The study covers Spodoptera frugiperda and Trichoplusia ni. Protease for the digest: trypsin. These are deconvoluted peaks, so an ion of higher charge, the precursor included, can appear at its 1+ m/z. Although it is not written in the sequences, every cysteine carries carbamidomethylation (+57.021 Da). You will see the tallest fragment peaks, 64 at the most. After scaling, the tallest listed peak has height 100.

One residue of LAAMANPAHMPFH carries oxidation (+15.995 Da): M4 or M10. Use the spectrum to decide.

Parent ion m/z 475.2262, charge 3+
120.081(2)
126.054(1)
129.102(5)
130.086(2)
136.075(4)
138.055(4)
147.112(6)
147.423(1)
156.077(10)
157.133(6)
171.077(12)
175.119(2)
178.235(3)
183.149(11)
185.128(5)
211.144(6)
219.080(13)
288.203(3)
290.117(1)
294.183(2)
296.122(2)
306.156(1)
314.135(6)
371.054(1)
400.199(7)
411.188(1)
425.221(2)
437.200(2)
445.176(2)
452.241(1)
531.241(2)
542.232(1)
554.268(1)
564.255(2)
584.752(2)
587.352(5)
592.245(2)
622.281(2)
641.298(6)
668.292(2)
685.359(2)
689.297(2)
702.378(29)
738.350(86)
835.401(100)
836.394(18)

y4 at 531.241, y5 at 668.292 and y7 at 836.394 can be matched with the modification on M4, but not with it on M10. It sits on M4: LAAM[Oxidation]ANPAHMPFH.

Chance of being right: 0.99
Peak assignments:
120.081: imm. F
156.077: y1
157.133: a2
185.128: b2
290.117: int(AAM[Oxidation])
306.156: int(PAH)
400.199: y3
437.200: int(PAHM)
531.241: y4
584.752: y10²⁺
668.292: y5
738.350: b8-H2O
836.394: y7